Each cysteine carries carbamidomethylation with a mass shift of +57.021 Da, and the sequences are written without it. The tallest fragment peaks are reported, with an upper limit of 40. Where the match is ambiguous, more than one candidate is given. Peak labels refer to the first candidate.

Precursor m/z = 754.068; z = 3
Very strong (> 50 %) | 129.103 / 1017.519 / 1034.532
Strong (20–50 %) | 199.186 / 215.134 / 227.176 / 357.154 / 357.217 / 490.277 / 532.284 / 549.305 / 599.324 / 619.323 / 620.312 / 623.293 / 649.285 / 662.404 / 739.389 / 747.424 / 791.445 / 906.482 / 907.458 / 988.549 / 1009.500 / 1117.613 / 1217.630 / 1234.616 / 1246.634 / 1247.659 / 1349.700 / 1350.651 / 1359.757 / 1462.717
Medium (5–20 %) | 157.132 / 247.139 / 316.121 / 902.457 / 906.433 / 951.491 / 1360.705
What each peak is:
1034.532  b18-NH3²⁺
490.277  y4
1246.634  y10
619.323  y5
1117.613  y9
747.424  y6
227.176  b2
988.549  y8
1359.757  y11
357.154  internal NNQ
Match: LLETSNNQLEEQIKEALMR selected as M+1
Estimated confidence: 0.90
Competing matches: none
Mods: none | Formula: C95H163N27O34S | Calculated mass: 2258.1576 Da | Measured neutral mass: 2259.182 Da (M+1 peak) | Order not fixed by the main ion series: E3-Q8, Q12-I13, A16-R19

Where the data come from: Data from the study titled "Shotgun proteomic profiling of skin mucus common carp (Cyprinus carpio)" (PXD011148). The analysed material came from Cyprinus carpio. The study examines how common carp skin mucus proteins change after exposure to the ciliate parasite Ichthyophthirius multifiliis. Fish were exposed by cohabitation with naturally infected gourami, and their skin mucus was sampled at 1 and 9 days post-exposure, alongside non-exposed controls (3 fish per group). The sample: material: skin mucus; treatment: Ichthyophthirius multifiliis exposure by cohabitation; time: 1 day post-exposure; group: exposed 1 day. Peptides were generated by digestion with trypsin. The peptides were measured on TripleTOF 5600.